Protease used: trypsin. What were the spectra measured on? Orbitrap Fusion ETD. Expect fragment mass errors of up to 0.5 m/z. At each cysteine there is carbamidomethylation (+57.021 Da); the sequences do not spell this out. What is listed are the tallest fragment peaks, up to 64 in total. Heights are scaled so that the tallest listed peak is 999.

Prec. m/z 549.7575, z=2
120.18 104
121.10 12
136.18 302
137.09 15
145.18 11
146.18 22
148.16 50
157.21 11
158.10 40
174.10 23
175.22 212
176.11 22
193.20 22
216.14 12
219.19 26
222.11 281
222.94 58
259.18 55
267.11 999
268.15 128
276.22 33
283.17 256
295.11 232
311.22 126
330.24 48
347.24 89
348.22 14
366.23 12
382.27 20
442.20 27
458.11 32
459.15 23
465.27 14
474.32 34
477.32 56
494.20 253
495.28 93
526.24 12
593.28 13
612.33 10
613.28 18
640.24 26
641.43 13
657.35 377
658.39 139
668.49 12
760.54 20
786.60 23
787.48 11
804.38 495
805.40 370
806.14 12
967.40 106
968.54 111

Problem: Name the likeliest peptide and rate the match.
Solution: MYFYFATR (confidence 0.99)

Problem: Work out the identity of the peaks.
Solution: F immonium (120.18), Y immonium (136.18), y1-NH3 (158.10), y1 (175.22), y2-NH3 (259.18), a2 (267.11), y2 (276.22), b2 (295.11), y3-NH3 (330.24), y3 (347.24), b3 (442.20), y4-NH3 (477.32), y4 (494.20), y4+i (495.28), y5-NH3 (640.24), y5-NH3+i (641.43), y5 (657.35), y5+i (658.39), y6 (804.38), y7 (967.40)